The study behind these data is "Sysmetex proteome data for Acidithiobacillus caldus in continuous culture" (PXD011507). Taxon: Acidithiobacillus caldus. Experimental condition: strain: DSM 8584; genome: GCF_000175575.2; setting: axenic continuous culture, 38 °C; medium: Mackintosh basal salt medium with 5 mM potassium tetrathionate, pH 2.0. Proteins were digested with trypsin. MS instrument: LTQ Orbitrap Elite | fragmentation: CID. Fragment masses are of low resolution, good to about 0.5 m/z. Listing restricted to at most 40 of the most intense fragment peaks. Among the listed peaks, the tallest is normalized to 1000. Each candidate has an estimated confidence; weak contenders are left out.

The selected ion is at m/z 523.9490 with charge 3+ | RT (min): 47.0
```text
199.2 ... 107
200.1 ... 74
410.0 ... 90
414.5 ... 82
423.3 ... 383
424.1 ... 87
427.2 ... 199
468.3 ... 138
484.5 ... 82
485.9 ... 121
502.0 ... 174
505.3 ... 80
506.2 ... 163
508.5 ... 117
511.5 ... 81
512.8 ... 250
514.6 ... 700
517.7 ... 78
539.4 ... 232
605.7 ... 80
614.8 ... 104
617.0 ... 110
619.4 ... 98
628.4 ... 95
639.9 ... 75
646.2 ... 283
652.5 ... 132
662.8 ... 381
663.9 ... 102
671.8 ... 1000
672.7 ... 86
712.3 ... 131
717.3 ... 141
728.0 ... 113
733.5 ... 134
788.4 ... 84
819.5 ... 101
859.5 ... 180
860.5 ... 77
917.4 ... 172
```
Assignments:
199.2  y3^2
468.3  b5-17
511.5  y4
628.4  y12^2
662.8  y13-18^2
671.8  y13^2
712.3  b14^2
Rank 1: NLSGLVSTATDNIHK (high)
Mods: none | Precursor mass error: +5.9 ppm | Bond coverage: 5 of 14 | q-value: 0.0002 | Protein: Methyl-accepting transducer domain-containing protein (BAE27_03850, A0A1E7YPW1) | Observed mass: 1568.825 Da | Residues whose order the peaks leave open: N1-L2, G4-D11, I13-H14